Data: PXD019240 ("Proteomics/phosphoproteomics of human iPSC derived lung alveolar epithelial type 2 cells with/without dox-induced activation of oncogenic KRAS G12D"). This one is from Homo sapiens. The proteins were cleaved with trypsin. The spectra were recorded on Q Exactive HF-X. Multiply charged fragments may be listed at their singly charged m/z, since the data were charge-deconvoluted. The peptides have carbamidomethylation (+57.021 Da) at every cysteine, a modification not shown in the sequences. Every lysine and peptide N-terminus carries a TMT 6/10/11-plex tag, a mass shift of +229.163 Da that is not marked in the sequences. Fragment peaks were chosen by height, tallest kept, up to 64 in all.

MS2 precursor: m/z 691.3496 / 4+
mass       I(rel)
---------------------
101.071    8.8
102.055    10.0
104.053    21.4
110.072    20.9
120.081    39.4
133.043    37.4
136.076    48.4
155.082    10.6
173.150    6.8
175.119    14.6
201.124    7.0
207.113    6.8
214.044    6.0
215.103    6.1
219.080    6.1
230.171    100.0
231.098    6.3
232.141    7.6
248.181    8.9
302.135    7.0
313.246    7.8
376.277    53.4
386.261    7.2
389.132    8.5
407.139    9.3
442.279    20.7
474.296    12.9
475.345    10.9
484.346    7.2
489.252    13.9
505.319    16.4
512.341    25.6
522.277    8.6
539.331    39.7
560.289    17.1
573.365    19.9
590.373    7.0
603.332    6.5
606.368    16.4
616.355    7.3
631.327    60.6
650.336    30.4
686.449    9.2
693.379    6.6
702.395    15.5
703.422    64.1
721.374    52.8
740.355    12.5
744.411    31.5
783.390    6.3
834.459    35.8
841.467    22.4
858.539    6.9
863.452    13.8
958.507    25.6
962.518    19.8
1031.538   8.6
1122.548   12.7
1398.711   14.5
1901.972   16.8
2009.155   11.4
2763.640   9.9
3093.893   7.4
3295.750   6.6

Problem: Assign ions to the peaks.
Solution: 376.28: y1 | 505.32: y2 | 606.37: y3 | 703.42: y4 | 863.45: y5 | 522.28: b2 | 650.34: b3 | 721.37: b4 | 834.46: b5 | 962.52: b6 | 1122.55: b7 | 693.38: a4 | 302.14: int(TEA) | 101.07: Imm-Q | 102.06: Imm-E | 133.04: Imm-C(cam) | 136.08: Imm-Y | 230.17: whole tag

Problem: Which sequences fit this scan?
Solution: {"YEQAIQCYTEAISLCPTEK": "99%"}

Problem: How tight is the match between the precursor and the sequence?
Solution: m/z (calc) = 691.3500; error = -0.6 ppm.